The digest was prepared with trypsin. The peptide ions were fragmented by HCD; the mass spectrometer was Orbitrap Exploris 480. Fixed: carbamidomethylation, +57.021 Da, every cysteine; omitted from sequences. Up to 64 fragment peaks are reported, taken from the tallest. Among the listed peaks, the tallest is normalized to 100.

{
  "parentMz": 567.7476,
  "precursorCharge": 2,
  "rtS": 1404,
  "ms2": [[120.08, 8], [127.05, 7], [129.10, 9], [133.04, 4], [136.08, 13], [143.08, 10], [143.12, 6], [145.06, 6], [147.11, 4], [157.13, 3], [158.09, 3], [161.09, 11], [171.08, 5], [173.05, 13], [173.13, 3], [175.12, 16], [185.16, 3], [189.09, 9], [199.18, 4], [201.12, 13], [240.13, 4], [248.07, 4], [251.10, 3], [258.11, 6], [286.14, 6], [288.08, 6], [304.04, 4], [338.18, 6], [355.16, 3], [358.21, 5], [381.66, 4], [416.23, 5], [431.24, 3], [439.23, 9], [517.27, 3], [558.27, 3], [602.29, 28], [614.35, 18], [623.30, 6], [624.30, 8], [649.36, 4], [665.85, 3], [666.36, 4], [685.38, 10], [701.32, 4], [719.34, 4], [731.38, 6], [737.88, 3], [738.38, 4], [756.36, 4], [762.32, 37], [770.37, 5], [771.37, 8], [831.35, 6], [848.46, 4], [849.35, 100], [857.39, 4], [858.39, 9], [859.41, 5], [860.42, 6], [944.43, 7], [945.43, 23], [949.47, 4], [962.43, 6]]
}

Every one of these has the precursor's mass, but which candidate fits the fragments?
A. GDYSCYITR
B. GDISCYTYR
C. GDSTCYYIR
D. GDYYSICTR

B (GDISCYTYR). Matched b and y ions per candidate: 3 for A, 10 for B, 3 for C and 3 for D.

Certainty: 99%
Interpreted peaks: 175.12 y1, 338.18 y2, 439.23 y3, 602.29 y4, 762.32 y5, 381.66 y5++, 849.35 y6, 962.43 y7, 173.05 b2, 286.14 b3, 158.09 y1-NH3, 944.43 y7-H2O, 355.16 b4-H2O, 145.06 a2, 173.13 internal IS-CO, 201.12 internal IS, 248.07 internal SC, 133.04 C(cam) immonium, 136.08 Y immonium